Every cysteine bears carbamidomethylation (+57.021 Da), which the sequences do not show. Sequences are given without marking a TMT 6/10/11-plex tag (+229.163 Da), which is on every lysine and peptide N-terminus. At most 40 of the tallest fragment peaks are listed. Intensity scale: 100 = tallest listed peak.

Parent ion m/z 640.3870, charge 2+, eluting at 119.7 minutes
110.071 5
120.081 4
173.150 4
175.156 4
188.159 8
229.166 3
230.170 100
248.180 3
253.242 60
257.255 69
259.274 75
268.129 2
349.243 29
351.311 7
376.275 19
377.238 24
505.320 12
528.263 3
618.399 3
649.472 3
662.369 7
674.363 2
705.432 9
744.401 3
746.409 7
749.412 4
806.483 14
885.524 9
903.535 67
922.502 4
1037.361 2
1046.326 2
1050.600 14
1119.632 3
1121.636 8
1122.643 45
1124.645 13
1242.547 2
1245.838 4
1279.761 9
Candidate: FPTSLEK
Confidence in the match: 99%
Mods: only the fixed ones | Elemental formula: C54[13C]8H100N10[15N]2O16 | Calculated monoisotopic mass: 1278.7589 Da | Precursor error: +0.4 ppm | Share of listed intensity explained: 46% | Bonds covered: 6 of 6 | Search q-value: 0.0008 | Stretches of unproven order: none
Peak identities:
110.071 5 ?
120.081 4 immonium F
173.150 4 ?
175.156 4 ?
188.159 8 ?
229.166 3 ?
230.170 100 intact tag
248.180 3 ?
253.242 60 ?
257.255 69 ?
259.274 75 ?
268.129 2 ?
349.243 29 a1
351.311 7 ?
376.275 19 y1
377.238 24 b1
505.320 12 y2
528.263 3 internal PTSLE
618.399 3 y3
649.472 3 ?
662.369 7 b4
674.363 2 ?
705.432 9 y4
744.401 3 ?
746.409 7 ?
749.412 4 ?
806.483 14 y5
885.524 9 y6-18
903.535 67 y6
922.502 4 ?
1037.361 2 ?
1046.326 2 ?
1050.600 14 ?
1119.632 3 ?
1121.636 8 ?
1122.643 45 ?
1124.645 13 ?
1242.547 2 ?
1245.838 4 ?
1279.761 9 p

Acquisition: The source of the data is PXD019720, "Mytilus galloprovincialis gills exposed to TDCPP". The sample material stems from Mytilus galloprovincialis. The protease used was trypsin. Instrument | LTQ Orbitrap Elite.